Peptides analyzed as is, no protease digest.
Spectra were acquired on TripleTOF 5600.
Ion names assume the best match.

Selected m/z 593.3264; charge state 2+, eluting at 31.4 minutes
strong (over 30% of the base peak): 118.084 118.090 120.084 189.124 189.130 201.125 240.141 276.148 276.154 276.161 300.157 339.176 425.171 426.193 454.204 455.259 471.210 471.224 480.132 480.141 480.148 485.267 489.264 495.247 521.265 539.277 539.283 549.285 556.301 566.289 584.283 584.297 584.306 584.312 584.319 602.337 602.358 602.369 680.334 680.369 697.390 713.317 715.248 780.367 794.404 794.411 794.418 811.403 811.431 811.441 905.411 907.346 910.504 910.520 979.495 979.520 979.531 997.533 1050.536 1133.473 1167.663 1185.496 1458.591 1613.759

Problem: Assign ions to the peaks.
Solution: y1 118.084; y2 189.124; y3 276.154; y5 489.264; y6 602.358; b3 300.157; b5 471.224; b6 584.306; b7 697.390; b8 811.431; b9 910.504; b10 997.533; b6-H2O 566.289; b7-NH3 680.369; b8-NH3 794.404; b10-H2O 979.520; a2 201.125; precursor-H2O²⁺ 584.319

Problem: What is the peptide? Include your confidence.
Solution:
1) IDANGILNVSAV (99%)

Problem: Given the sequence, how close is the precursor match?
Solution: Calculated m/z: 593.3273; error: -1.6 ppm.

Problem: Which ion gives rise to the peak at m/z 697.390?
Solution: The peak at m/z 697.390 is the ion b7, which here means the first 7 residues (IDANGIL), charge 1+.

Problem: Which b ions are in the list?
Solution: b3, b5, b6, b7, b8, b9 and b10.